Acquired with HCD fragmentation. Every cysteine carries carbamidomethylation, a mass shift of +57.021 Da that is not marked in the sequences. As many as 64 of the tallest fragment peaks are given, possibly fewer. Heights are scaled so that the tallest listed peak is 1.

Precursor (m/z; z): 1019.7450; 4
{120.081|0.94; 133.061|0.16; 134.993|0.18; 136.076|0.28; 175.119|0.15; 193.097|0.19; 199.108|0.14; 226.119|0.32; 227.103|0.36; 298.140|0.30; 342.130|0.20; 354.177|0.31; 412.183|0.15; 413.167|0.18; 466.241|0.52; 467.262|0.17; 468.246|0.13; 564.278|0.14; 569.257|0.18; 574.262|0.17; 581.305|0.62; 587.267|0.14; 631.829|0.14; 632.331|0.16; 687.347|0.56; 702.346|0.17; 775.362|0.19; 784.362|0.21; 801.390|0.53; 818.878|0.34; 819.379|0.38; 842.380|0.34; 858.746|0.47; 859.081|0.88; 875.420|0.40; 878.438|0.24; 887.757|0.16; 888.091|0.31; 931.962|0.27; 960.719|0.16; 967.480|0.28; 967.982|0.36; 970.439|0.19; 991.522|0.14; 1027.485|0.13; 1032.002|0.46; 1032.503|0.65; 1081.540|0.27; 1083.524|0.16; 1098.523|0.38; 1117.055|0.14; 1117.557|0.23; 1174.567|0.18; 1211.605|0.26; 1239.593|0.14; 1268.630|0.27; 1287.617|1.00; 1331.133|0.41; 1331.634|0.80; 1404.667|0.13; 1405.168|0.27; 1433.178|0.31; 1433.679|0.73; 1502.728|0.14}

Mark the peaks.
175.119 is y1, 466.241 is y4, 842.380 is y8, 970.439 is y9, 1083.524 is y10, 775.362 is y14(2+), 818.878 is y15(2+), 875.420 is y16(2+), 931.962 is y17(2+), 967.480 is y18(2+), 1032.002 is y19(2+), 1081.540 is y20(2+), 1117.055 is y21(2+), 1174.567 is y22(2+), 1287.617 is y24(2+), 858.746 is y24(3+), 1331.133 is y25(2+), 887.757 is y25(3+), 1404.667 is y26(2+), 574.262 is b5, 687.347 is b6, 801.390 is b7, 1027.485 is b9, 1098.523 is b10, 1211.605 is b11, 1268.630 is b12, 1502.728 is b14, 1433.178 is b27(2+), 784.362 is b7-NH3, 193.097 is a2, 199.108 is internal PE-CO, 226.119 is internal PQ, 227.103 is internal PE, 298.140 is internal PEA, 342.130 is internal PED, 354.177 is internal PQQ, 412.183 is internal NPEA, 413.167 is internal PEDA, 467.262 is internal PQQL, 468.246 is internal PEALG, 581.305 is internal PQQLN, 120.081 is imm(F), 136.076 is imm(Y), 819.379 is y15(2+) M+1, 859.081 is y24(3+) M+1, 888.091 is y25(3+) M+1, 967.982 is y18(2+) M+1, 1032.503 is y19(2+) M+1, 1117.557 is y21(2+) M+1, 1331.634 is y25(2+) M+1, 1405.168 is y26(2+) M+1, 1433.679 is b27(2+) M+1

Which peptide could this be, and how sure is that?
1. GYPQQLNPEALGFSPEDAVEALISNSHQLQGGFDGYAR: 99%

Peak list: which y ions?
y1, y4, y8, y9, y10, y14, y15, y16, y17, y18, y19, y20, y21, y22, y24, y25 and y26.

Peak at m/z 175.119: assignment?
Ion: y1. m/z: 175.119. Corresponds to the last residue (R), charge 1+.